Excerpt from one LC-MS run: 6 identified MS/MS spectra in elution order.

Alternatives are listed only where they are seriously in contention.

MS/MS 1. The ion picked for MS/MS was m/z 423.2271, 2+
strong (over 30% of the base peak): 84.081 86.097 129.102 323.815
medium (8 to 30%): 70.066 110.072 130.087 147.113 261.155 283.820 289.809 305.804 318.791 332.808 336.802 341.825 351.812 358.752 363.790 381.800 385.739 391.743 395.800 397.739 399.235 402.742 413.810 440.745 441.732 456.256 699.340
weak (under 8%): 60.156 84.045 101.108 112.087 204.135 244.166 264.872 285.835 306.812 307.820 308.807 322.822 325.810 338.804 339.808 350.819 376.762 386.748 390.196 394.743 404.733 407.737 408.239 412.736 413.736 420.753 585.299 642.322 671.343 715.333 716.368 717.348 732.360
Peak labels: 147.113 (y1 +K) | 204.135 (y2 +G) | 261.155 (y3 +G) | 390.196 (y4 +E) | 732.360 (y7 +ARD) | 456.256 (b4) | 585.299 (b5 +E) | 642.322 (b6 +G) | 699.340 (b7 +G) | 129.102 (y1-H2O) | 130.087 (y1-NH3) | 715.333 (y7-NH3) | 671.343 (a7) | 84.045 (Imm-E-H2O) | 84.081 (Imm-K-NH3) | 86.097 (Imm-L/I) | 101.108 (Imm-K) | 112.087 (Imm-R-NH3)
Assignment: IARDEGGK 0.99
Modifications: none
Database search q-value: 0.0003
Organism: Homo sapiens

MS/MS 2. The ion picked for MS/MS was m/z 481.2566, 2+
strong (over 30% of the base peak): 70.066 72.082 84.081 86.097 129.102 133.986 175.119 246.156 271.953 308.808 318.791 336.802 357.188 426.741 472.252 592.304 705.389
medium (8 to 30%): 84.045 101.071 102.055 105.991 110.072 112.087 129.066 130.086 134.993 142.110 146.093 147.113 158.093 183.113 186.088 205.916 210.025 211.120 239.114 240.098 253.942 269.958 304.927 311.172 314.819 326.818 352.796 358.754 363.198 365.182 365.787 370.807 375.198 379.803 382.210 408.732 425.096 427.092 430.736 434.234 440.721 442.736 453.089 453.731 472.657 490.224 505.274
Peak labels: 175.119 (y1 +R) | 363.198 (y3 +TS) | 434.234 (y4 +A) | 505.274 (y5 +A) | 592.304 (y6 +S) | 705.389 (y7 +L) | 158.093 (y1-NH3) | 239.114 (b2-H2O) | 240.098 (b2-NH3) | 101.071 (a1) | 472.252 (prec-H2O++) | 84.045 (Imm-Q-NH3) | 86.097 (Imm-L/I) | 112.087 (Imm-R-NH3)
Assignment: QQLSAATSR 0.99
Modifications: none
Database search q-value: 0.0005
Organism: Homo sapiens

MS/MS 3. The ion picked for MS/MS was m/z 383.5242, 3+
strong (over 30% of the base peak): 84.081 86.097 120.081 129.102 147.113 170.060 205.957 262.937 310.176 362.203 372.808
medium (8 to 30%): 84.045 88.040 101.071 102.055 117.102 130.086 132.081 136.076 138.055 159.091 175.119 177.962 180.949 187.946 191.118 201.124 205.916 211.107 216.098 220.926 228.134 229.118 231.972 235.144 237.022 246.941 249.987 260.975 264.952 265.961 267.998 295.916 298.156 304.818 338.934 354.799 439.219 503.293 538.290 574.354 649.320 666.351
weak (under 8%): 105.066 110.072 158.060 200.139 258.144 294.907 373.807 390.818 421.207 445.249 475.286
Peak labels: 147.113 (y1 +K) | 362.203 (y3 +SQ) | 475.286 (y4 +I) | 129.102 (y1-H2O) | 130.086 (y1-NH3) | 258.144 (y2-NH3) | 298.156 (b2-NH3) | 84.045 (Imm-E-H2O) | 84.081 (Imm-K-NH3) | 86.097 (Imm-L/I) | 88.040 (Imm-D) | 101.071 (Imm-Q) | 102.055 (Imm-E) | 159.091 (Imm-W)
Assignment: WKDEDISQK 0.90
Modifications: none
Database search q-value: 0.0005
Organism: Homo sapiens

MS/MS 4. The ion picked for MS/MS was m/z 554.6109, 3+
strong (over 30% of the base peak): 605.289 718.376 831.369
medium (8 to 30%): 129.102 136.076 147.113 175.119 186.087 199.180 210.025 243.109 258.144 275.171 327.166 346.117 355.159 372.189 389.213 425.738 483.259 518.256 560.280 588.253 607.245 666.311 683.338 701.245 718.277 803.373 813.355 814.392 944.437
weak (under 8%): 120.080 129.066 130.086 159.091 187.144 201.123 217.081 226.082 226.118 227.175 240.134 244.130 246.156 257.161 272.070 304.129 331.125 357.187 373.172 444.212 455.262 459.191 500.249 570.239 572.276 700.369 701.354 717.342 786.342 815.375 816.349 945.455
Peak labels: 147.113 (y1 +K) | 275.171 (y2 +Q) | 389.213 (y3 +N) | 518.256 (y4 +E) | 605.289 (y5 +S) | 718.376 (y6 +I) | 244.130 (b2 +DK) | 373.172 (b3 +E) | 718.277 (b6 +C[+57.0215]GQ) | 831.369 (b7 +L) | 944.437 (b8 +L) | 129.102 (y1-H2O) | 130.086 (y1-NH3) | 257.161 (y2-H2O) | 258.144 (y2-NH3) | 372.189 (y3-NH3) | 500.249 (y4-H2O) | 588.253 (y5-NH3) | 700.369 (y6-H2O) | 701.354 (y6-NH3) | 226.118 (b2-H2O) | 355.159 (b3-H2O) | 701.245 (b6-NH3) | 813.355 (b7-H2O) | 803.373 (a7) | 186.087 (GQ internal) | 199.180 (LL-CO internal) | 201.123 (IS internal) | 217.081 (SE internal) | 227.175 (LL internal) | 243.109 (NQ internal) | 331.125 (SEN internal) | 346.117 (C[+57.0215]GQ internal) | 444.212 (ISEN internal)
Assignment: DKEC[+57.0215]GQLLISENQK 0.99
Modifications: carbamidomethylation on C4
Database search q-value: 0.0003
Organism: Homo sapiens

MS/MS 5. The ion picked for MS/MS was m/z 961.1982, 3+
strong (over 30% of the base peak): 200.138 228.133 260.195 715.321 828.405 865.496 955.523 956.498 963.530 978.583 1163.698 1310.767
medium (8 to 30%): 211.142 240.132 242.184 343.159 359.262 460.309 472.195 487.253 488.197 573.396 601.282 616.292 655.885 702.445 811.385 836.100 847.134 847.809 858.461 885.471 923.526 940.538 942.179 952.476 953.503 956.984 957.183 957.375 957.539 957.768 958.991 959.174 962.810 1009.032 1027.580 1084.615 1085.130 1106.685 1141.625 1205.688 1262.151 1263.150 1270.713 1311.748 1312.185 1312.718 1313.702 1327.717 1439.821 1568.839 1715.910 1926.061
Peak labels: 260.195 (y2 +LK) | 359.262 (y3 +V) | 460.309 (y4 +T) | 573.396 (y5 +L) | 702.445 (y6 +E) | 865.496 (y7 +Y) | 978.583 (y8 +I) | 1106.685 (y9 +K) | 1163.698 (y10 +G) | 1310.767 (y11 +F) | 655.885 (y11++) | 1439.821 (y12 +E) | 1568.839 (y13 +E) | 1715.910 (y14 +F) | 858.461 (y14++) | 1926.061 (y16 +PL) | 963.530 (y16++) | 1027.580 (y17++ +K) | 1141.625 (y19++ +DL) | 1205.688 (y20++ +K) | 847.134 (y21+++ +E) | 1327.717 (y22++ +D) | 228.133 (b2 +NL) | 343.159 (b3 +D) | 472.195 (b4 +E) | 715.321 (b6 +KD) | 828.405 (b7 +L) | 956.498 (b8 +K) | 1313.702 (b11 +PLF) | 952.476 (b16++) | 1009.032 (b17++ +I) | 1262.151 (b21++) | 242.184 (y2-H2O) | 811.385 (b7-NH3) | 200.138 (a2) | 955.523 (prec-NH3+++) | 211.142 (PL internal) | 487.253 (PLFE internal) | 488.197 (DEKD internal) | 616.292 (PLFEE internal)
Assignment: NLDEKDLKPLFEEFGKIYELTVLK 0.90
Modifications: none
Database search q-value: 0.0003
Organism: Homo sapiens

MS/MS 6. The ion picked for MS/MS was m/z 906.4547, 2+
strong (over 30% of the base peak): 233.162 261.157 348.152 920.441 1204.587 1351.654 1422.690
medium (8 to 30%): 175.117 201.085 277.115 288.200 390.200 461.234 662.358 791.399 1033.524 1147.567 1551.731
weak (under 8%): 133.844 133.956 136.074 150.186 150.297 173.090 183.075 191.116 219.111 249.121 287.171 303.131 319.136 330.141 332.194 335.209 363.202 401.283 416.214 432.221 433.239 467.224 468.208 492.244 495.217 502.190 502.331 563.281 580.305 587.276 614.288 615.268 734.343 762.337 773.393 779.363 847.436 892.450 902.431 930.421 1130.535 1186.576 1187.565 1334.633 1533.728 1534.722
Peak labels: 175.117 (y1 +R) | 288.200 (y2 +L) | 401.283 (y3 +I) | 502.331 (y4 +T) | 662.358 (y5 +C[+57.0215]) | 791.399 (y6 +E) | 920.441 (y7 +E) | 1033.524 (y8 +I) | 1147.567 (y9 +N) | 1204.587 (y10 +G) | 1351.654 (y11 +F) | 1422.690 (y12 +A) | 1551.731 (y13 +E) | 261.157 (b2 +LF) | 390.200 (b3 +E) | 461.234 (b4 +A) | 779.363 (b7 +FGN) | 892.450 (b8 +I) | 773.393 (y6-H2O) | 902.431 (y7-H2O) | 1130.535 (y9-NH3) | 1186.576 (y10-H2O) | 1187.565 (y10-NH3) | 1334.633 (y11-NH3) | 1533.728 (y13-H2O) | 762.337 (b7-NH3) | 233.162 (a2) | 433.239 (a4) | 173.090 (EA-CO internal) | 183.075 (EA-H2O internal) | 191.116 (AF-CO internal) | 201.085 (EA internal) | 219.111 (AF internal) | 249.121 (FE-CO internal) | 277.115 (FE internal) | 319.136 (FGN internal) | 330.141 (FEA-H2O internal) | 348.152 (FEA internal) | 432.221 (FGNI internal) | 495.217 (FEAF internal) | 1534.722 (y13-H2O M+1)
Assignment: LFEAFGNIEEC[+57.0215]TILR 0.99
Modifications: carbamidomethylation on C11
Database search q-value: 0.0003
Organism: Homo sapiens

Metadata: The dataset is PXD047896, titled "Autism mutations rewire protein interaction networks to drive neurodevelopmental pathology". Material from Homo sapiens was analysed. Strep-tag affinity purification on MagStrep beads (KingFisher), on-bead reduction, alkylation and trypsin digestion, C18 desalting; NPC lysates processed by SP3 with Lys-C/trypsin; label-free LC-MS/MS on Orbitrap Fusion Lumos. Sample details: method: Orbitrap Fusion Lumos, label-free. Peptides were produced with trypsin as the protease. Peptides were fragmented with HCD.